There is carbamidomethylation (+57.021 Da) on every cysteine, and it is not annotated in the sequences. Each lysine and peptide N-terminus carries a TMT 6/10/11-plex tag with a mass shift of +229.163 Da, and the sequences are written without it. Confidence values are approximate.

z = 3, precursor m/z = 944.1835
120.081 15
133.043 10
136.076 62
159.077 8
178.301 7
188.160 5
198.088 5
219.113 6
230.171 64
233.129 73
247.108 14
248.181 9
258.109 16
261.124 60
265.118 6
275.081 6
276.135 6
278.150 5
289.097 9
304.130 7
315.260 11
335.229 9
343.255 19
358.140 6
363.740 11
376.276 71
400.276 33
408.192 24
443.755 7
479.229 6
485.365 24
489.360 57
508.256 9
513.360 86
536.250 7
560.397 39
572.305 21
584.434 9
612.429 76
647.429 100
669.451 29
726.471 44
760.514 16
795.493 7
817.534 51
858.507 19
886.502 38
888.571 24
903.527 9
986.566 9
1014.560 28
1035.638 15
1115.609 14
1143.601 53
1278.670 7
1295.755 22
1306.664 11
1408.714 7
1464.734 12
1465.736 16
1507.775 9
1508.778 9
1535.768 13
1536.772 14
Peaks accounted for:
- 376.28: y1
- 489.36: y2
- 560.40: y3
- 647.43: y4
- 760.51: y5
- 817.53: y6
- 888.57: y7
- 1035.64: y8
- 1295.76: y10
- 343.26: b1
- 400.28: b2
- 513.36: b3
- 612.43: b4
- 669.45: b5
- 726.47: b6
- 886.50: b7
- 1014.56: b8
- 1143.60: b9
- 1306.66: b10
- 1464.73: b12
- 1535.77: b13
- 315.26: a1
- 485.37: a3
- 584.43: a4
- 858.51: a7
- 986.57: a8
- 1115.61: a9
- 1278.67: a10
- 1507.78: a13
- 159.08: internal TG
- 219.11: internal FA
- 233.13: internal PY-CO
- 247.11: internal YT-H2O
- 258.11: internal QE
- 261.12: internal PY
- 265.12: internal YT
- 275.08: internal GGC
- 276.14: internal FAG
- 289.10: internal CQ
- 408.19: internal PYF
- 479.23: internal APYF
- 536.25: internal PYFAG
- 120.08: F immonium
- 133.04: C(cam) immonium
- 136.08: Y immonium
- 230.17: cleaved tag
- 1465.74: b12 isotope
- 1508.78: a13 isotope
- 1536.77: b13 isotope
Best hit: IGIVGGCQEYTGAPYFAGISALK
Probability correct: 99%
Other contenders: nothing close
Mods: only the fixed ones
Elemental formula: C124[13C]8H206N28[15N]2O36S
Calculated monoisotopic mass: 2829.5141 Da
Matched intensity: 92%
Observed mass: 2829.529 Da
Order taken from the database: T11-G12, P14-Y15

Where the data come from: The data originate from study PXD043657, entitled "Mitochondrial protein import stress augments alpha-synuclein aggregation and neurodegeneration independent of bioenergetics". Organism: Mus musculus. Sample details: material: spinal cord, Triton X-100 insoluble fraction; extract: 0.5% Triton X-100 insoluble fraction. Digestion enzyme: trypsin. Which instrument? Orbitrap Fusion Lumos.